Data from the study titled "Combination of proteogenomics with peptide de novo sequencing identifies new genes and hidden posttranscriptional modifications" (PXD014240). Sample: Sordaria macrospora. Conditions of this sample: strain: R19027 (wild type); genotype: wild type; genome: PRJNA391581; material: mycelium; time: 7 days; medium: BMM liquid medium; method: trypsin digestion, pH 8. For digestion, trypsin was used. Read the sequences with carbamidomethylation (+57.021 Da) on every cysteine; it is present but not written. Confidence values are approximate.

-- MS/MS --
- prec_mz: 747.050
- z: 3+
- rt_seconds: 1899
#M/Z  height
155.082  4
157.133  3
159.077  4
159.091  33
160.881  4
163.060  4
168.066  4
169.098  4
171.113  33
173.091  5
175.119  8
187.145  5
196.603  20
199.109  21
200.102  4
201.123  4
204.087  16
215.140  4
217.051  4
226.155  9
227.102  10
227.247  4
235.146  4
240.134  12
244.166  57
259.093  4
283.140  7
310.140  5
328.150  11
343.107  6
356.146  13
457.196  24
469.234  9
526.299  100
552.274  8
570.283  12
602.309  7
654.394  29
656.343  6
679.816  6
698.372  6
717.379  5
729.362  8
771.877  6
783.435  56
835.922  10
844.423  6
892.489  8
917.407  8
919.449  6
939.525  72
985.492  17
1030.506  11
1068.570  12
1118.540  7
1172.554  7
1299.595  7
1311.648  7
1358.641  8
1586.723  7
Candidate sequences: {"TPEELKGTEWEGVEKPANPK": "firm"}
Mods: none
Chemical formula: C99H155N25O34
Calculated mass: 2238.1168 Da
Explained intensity: 67%
Bonds covered: 12 of 19
Species: Sordaria macrospora
Neutral mass: 2238.128 Da
Order not shown by the fragments: T1-P2, G7-E9, G12-V13, P16-N18, P19-K20
Peak identities: 244.17 y2+ +PK | 526.30 y5+ +PAN | 654.39 y6+ +K | 783.44 y7+ +E | 939.53 y9+ +GV | 1068.57 y10+ +E | 199.11 b2+ +TP | 328.15 b3+ +E | 457.20 b4+ +E | 570.28 b5+ +L | 698.37 b6+ +K | 985.49 b9+ +GTE | 226.16 y2-H2O+ | 310.14 b3-H2O+ | 171.11 a2+ | 159.08 int. GT | 169.10 int. PA | 227.10 int. PE | 259.09 int. EE | 283.14 int. PAN | 356.15 int. PEE | 159.09 W immonium